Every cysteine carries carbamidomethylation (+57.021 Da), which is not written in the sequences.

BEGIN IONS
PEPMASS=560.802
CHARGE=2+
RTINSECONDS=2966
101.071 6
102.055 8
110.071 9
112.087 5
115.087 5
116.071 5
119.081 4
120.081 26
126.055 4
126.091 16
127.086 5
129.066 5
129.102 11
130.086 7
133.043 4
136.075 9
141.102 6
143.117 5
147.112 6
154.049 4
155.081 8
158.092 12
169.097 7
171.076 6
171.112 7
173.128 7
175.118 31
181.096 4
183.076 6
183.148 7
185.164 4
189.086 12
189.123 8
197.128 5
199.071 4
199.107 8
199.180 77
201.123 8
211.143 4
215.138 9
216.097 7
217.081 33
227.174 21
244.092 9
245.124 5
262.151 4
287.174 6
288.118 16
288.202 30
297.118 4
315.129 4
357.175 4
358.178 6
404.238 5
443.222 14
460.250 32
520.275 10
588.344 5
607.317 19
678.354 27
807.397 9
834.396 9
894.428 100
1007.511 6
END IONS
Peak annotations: 175.12 -> y1, 262.15 -> y2, 460.25 -> y4, 607.32 -> y5, 678.35 -> y6, 807.40 -> y7, 894.43 -> y8, 1007.51 -> y9, 227.17 -> b2, 158.09 -> y1-NH3, 245.12 -> y2-NH3, 443.22 -> y4-NH3, 199.18 -> a2, 171.08 -> TS-H2O internal, 171.11 -> PT-CO internal, 173.13 -> IS-CO internal, 181.10 -> PT-H2O internal, 189.09 -> TS internal, 199.07 -> SE-H2O internal, 199.11 -> PT internal, 201.12 -> IS internal, 217.08 -> SE internal, 288.12 -> SEA internal, 102.06 -> immonium E, 112.09 -> immonium R-NH3, 120.08 -> immonium F
Shortlist:
1) IISEAFPTSR | 0.99
Modifications: none | Chemical formula: C50H81N13O16 | Calculated monoisotopic mass: 1119.5924 Da | Bond coverage: 8 of 9 | Organism: Brugia malayi

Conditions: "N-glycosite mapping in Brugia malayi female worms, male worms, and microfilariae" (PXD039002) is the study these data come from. The sample analysed here came from Brugia malayi. The sample: material: microfilariae; time: microfilariae; treatment: PNGase F deglycosylation in 18O water; extract: total tryptic peptides (no enrichment). The enzyme used for digestion was trypsin. The fragmentation method was HCD, and the measurements were made on Q Exactive.